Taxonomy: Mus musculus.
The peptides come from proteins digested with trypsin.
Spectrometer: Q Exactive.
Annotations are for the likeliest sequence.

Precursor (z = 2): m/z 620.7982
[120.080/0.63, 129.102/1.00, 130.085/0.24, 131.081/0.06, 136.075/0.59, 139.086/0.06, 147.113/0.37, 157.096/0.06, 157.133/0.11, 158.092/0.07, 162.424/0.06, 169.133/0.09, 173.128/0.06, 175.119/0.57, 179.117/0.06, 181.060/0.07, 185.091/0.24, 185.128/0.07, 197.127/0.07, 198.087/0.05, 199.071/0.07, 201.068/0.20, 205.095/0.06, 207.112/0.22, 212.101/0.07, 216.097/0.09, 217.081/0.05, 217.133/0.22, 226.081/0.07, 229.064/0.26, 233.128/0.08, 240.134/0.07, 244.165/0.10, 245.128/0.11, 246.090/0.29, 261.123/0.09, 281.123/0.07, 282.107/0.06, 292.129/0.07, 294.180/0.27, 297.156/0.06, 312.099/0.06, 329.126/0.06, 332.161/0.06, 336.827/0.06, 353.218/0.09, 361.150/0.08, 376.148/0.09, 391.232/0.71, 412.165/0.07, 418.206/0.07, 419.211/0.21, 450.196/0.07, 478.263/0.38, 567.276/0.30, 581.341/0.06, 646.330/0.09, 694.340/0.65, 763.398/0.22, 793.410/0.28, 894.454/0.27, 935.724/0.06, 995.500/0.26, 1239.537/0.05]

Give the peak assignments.
  120.080 F immonium
  129.102 y1-H2O
  130.085 y1-NH3
  147.113 y1
  157.096 internal SP-CO
  185.091 internal SP
  198.087 internal NT-H2O
  199.071 internal SE-H2O
  216.097 internal NT
  217.081 internal SE
  217.133 internal PF-CO
  229.064 b2-NH3
  245.128 internal PF
  246.090 b2
  294.180 y2
  329.126 b3-H2O
  332.161 internal SPF
  391.232 y3
  478.263 y4
  694.340 y6
  793.410 y7
  894.454 y8
  995.500 y9

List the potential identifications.
MNTTVSESPFK
Confidence in the match: 0.99